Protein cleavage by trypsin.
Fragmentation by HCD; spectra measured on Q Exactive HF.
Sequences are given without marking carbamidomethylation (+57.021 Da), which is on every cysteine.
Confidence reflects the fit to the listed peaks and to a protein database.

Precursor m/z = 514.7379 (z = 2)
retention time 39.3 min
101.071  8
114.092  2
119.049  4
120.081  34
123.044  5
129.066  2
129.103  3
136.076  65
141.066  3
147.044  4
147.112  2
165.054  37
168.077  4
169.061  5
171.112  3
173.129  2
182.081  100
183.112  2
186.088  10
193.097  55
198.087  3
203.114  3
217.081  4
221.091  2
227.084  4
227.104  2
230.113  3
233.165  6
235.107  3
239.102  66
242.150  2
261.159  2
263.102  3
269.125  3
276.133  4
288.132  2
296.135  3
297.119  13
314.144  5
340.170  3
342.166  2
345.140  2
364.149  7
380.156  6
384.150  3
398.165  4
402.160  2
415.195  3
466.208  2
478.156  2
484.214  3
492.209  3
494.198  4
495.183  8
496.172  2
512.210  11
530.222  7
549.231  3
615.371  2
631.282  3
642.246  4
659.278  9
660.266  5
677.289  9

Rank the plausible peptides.
#1 QGQTDFIGY: secure

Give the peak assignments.
y1 182.08, y2 239.10, b2 186.09, b3 314.14, b4 415.20, b5 530.22, b6 677.29, y2-H2O 221.09, b2-H2O 168.08, b2-NH3 169.06, b3-H2O 296.14, b3-NH3 297.12, b4-NH3 398.17, b5-H2O 512.21, b6-H2O 659.28, b6-NH3 660.27, a1 101.07, IG internal 171.11, TD internal 217.08, QT internal 230.11, FI-CO internal 233.17, DF-CO internal 235.11, FI internal 261.16, DF internal 263.10, QTD internal 345.14, TDF internal 364.15, GQTD internal 402.16, QTDF internal 492.21, imm F 120.08, imm Y 136.08

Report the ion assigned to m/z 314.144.
The signal at m/z 314.144 corresponds to b3, namely the first 3 residues (QGQ), charge 1+.

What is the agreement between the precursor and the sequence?
The computed m/z is 514.7378; the error is therefore +0.2 ppm.

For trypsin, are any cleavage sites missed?
No site was missed.

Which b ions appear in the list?
b2, b3, b4, b5 and b6.